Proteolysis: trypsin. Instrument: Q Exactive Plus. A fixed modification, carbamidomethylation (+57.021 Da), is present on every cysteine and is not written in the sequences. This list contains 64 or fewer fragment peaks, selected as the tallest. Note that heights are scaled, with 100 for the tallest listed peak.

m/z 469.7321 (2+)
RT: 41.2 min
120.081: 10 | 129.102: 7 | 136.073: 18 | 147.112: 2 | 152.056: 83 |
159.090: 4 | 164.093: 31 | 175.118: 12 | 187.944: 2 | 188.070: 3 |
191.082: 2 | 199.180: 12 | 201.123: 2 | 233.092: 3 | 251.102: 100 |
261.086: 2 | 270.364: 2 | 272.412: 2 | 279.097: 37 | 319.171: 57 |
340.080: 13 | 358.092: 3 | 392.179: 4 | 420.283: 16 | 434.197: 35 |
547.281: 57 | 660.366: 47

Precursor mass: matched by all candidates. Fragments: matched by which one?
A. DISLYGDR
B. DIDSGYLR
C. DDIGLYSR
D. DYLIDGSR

(D)

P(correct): 99%
Peak labels: 136.073: immonium Y | 175.118: y1 | 251.102: a2 | 261.086: b2-18 | 279.097: b2 | 319.171: y3 | 392.179: b3 | 434.197: y4 | 547.281: y5 | 660.366: y6